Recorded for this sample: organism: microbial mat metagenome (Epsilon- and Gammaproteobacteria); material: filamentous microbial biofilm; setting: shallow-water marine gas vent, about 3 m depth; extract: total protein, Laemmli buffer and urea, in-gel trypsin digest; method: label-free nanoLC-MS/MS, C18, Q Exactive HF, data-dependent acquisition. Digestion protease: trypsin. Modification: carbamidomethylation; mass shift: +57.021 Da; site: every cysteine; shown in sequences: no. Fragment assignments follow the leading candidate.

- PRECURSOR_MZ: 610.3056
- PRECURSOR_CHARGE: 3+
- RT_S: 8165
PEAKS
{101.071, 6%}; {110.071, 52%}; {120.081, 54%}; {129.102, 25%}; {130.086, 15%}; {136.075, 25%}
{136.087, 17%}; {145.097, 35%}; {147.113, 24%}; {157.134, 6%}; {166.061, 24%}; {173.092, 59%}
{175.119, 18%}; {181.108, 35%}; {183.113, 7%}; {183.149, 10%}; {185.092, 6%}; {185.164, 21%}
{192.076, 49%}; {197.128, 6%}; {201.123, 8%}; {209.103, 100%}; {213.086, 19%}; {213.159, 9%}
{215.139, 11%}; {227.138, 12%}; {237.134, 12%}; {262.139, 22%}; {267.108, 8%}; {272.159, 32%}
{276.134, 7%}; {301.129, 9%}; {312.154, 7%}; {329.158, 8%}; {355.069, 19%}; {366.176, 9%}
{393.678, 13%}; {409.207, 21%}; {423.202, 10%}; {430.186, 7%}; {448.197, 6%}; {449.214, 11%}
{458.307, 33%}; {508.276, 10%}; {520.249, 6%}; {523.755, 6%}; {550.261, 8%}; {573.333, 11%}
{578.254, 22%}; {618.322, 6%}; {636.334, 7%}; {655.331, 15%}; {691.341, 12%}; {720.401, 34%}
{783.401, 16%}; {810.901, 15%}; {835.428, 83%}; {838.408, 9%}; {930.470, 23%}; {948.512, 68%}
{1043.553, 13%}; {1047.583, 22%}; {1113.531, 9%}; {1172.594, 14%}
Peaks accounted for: {"101.071": "imm Q", "110.071": "imm H", "120.081": "imm F", "129.102": "y1-H2O", "130.086": "y1-NH3", "147.113": "y1", "181.108": "a2", "209.103": "b2", "262.139": "y2", "312.154": "int(PDV)", "329.158": "b6++", "366.176": "int(VHE)", "393.678": "b7++", "409.207": "y3", "423.202": "int(FFQ)", "449.214": "int(HPDV)", "508.276": "y4", "520.249": "b5", "523.755": "b9++", "578.254": "int(PDVHE)", "618.322": "y5-H2O", "636.334": "y5", "655.331": "y10++", "691.341": "int(PDVHEI)", "783.401": "y6", "810.901": "y13++", "930.470": "y7", "1043.553": "y8", "1172.594": "y9"}
ID: AHPDVHEIFFQVFDK
Confidence: 0.99
PTMs: none
Chemical formula: C87H121N21O23
Calculated mass: 1827.8944 Da
Precursor error: +0.3 ppm
Backbone bonds with an ion: 11 of 14
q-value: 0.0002
Order taken from the database: A1-H2, P3-V5